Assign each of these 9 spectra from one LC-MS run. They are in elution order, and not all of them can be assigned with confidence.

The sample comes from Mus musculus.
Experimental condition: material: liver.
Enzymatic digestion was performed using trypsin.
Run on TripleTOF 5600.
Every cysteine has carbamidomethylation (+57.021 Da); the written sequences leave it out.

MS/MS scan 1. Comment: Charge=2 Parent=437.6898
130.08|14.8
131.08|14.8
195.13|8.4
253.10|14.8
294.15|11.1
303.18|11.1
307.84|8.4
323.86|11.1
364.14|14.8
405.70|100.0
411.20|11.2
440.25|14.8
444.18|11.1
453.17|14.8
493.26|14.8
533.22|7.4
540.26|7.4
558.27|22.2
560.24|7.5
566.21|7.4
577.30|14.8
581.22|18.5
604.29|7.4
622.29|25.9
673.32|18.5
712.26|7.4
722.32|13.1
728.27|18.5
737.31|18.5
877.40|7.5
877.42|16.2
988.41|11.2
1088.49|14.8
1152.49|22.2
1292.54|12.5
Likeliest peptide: HDEAGAM[Oxidation]K [0.80]
Measured neutral mass: 873.365 Da
Fragment matches: 130.08 y1-17; 253.10 b2; 294.15 y2; 453.17 b4; 581.22 b6; 604.29 y6-18; 622.29 y6; 728.27 b7; 737.31 y7

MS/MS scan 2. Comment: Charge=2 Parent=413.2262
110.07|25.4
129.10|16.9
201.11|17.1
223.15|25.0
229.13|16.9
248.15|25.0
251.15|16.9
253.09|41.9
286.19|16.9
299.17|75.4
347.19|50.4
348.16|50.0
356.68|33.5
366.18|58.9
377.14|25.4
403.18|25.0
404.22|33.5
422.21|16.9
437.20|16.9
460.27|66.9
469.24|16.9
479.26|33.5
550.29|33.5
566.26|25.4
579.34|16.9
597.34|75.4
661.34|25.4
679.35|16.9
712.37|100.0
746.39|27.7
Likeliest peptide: LDHLAEK [0.95]
Measured neutral mass: 824.438 Da
Order not shown by the fragments: none
Fragment matches: 110.07 immonium H; 129.10 y1-18; 253.09 internal-DH; 299.17 y5^2; 347.19 y3; 356.68 y6^2; 366.18 b3; 404.22 prec-18^2; 460.27 y4; 479.26 b4; 550.29 b5; 579.34 y5-18; 597.34 y5; 661.34 b6-18; 679.35 b6; 712.37 y6

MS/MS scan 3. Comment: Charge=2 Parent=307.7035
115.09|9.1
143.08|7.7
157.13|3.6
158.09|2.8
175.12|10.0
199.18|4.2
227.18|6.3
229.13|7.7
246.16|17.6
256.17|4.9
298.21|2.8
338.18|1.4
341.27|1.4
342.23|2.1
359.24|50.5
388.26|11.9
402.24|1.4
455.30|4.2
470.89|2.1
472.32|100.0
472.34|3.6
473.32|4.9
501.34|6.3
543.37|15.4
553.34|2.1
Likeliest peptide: none found
Measured neutral mass: 613.392 Da

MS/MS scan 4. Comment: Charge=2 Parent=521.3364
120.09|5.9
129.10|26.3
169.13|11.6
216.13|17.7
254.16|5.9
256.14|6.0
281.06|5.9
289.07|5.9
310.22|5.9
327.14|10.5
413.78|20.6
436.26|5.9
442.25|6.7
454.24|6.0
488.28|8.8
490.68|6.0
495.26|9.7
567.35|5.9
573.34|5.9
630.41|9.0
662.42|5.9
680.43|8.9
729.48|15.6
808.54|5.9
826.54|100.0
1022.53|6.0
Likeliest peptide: SKPVLGSIIK [0.75]
Measured neutral mass: 1040.658 Da
Fragment matches: 129.10 y1-18; 413.78 y8^2; 567.35 internal-PVLGSI; 630.41 y6; 729.48 y7; 808.54 y8-18; 826.54 y8

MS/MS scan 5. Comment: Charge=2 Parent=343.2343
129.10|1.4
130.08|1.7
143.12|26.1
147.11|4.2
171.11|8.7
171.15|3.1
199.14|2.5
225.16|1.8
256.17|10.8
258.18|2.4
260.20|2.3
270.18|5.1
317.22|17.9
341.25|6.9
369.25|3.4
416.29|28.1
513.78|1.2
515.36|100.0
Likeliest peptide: GIVVGIK [0.80]
Measured neutral mass: 684.454 Da
Fragment matches: 129.10 y1-18; 130.08 y1-17; 143.12 a2; 147.11 y1; 171.11 b2; 199.14 internal-VV; 256.17 internal-VVG; 258.18 y5^2; 260.20 y2; 270.18 b3; 317.22 y3; 341.25 a4; 369.25 b4; 416.29 y4; 515.36 y5

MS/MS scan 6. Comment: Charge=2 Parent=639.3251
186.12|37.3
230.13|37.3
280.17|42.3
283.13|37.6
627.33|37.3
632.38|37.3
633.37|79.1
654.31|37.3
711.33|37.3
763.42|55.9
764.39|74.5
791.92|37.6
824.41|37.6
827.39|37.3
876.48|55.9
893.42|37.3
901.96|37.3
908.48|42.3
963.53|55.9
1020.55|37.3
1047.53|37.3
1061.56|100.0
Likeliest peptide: unidentified
Measured neutral mass: 1276.636 Da

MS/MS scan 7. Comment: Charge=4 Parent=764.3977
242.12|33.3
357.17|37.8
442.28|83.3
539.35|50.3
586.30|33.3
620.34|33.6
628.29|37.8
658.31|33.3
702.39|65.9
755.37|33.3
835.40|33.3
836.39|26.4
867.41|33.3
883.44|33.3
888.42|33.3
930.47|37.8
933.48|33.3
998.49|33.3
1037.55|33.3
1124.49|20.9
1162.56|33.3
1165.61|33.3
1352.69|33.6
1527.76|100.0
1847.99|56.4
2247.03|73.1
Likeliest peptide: not identified
Measured neutral mass: 3053.562 Da

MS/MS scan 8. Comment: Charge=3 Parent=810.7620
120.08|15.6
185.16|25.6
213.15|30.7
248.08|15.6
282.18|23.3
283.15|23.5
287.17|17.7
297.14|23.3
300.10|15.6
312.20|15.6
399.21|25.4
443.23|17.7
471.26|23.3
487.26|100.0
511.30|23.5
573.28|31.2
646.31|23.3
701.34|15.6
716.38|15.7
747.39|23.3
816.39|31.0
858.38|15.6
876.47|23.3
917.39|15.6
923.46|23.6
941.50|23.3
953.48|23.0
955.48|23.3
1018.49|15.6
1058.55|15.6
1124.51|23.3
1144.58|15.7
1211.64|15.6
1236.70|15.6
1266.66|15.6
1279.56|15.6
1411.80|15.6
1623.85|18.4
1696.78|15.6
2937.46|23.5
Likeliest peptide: no confident match
Measured neutral mass: 2429.264 Da

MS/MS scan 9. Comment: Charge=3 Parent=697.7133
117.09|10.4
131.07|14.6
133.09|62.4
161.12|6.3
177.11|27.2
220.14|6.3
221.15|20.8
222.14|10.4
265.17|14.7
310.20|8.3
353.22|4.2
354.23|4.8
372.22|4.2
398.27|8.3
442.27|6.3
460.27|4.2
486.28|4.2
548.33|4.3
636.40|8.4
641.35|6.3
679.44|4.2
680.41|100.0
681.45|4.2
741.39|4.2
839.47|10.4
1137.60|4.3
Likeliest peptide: none found
Measured neutral mass: 2090.118 Da